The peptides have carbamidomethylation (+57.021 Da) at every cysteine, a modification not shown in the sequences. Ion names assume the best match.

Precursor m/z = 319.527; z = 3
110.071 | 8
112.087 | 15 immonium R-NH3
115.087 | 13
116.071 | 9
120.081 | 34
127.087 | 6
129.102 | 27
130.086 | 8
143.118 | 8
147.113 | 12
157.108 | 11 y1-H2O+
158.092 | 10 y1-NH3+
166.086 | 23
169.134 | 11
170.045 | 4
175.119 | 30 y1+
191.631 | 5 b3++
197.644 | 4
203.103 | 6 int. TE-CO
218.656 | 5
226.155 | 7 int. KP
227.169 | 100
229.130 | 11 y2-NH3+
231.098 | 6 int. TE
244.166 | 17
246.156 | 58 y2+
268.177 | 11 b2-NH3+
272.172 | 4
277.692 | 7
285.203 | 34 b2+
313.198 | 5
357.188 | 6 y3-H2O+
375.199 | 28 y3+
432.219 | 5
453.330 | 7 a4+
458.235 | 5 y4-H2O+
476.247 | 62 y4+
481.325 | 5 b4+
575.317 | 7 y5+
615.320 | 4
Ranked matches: {"RKPVTEAR": "99%"}
Elemental formula: C40H73N15O12
Calculated mass: 955.5563 Da
Backbone bonds with an ion: 6 of 7
Protein's organism: Homo sapiens
Precursor neutral mass: 955.559 Da
Order taken from the database: R1-K2

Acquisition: Source species: Homo sapiens. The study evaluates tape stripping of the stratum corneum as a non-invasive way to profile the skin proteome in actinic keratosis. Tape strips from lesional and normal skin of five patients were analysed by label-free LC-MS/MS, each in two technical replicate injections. The sample: material: skin stratum corneum (tape strip); clinical group: normal skin. Enzymatic digestion was performed using trypsin. Measured on Q Exactive (HCD).